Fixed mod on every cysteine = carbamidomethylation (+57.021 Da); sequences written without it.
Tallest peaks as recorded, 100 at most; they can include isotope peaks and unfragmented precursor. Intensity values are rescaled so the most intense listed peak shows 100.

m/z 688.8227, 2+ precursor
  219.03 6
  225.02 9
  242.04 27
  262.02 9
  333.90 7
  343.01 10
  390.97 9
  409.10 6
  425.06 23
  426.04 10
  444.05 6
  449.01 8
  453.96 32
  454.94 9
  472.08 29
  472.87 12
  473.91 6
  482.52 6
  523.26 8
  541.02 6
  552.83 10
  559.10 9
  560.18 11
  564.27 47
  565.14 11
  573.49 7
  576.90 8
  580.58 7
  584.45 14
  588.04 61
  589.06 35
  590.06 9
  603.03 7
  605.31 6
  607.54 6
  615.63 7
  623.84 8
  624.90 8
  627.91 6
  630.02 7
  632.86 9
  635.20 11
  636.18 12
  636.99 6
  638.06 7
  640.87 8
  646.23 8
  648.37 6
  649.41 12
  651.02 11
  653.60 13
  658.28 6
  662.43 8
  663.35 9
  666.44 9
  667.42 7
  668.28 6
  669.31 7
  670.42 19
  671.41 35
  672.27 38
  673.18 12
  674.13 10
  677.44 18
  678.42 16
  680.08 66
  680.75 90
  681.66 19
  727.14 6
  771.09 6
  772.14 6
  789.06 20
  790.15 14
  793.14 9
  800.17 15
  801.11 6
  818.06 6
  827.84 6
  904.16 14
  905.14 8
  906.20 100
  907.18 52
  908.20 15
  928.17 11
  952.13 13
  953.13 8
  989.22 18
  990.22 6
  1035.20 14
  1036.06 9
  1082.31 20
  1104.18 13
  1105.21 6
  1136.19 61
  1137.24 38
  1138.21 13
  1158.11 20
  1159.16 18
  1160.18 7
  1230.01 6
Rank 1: FADDQLVYYDK
Estimated confidence: 0.99
Mods: none
Elemental formula: C64H89N13O21
Theoretical neutral mass: 1375.6296 Da
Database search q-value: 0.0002
What each peak is: b2 219.03, y2 262.02, b3 333.90, y3 425.06, b4 449.01, b5-H2O 559.10, b5 576.90, y4 588.04, prec-H2O++ 680.08, b7-H2O 771.09, b7 789.06, y6 800.17, y6 M+1 801.11, y7 928.17, b8 952.13, b8 M+1 953.13, y9 1158.11, y9 M+1 1159.16

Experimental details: Digestion protease: trypsin. For these spectra the fragmentation method was CID. The fragment scans are low resolution (about ±0.5 m/z).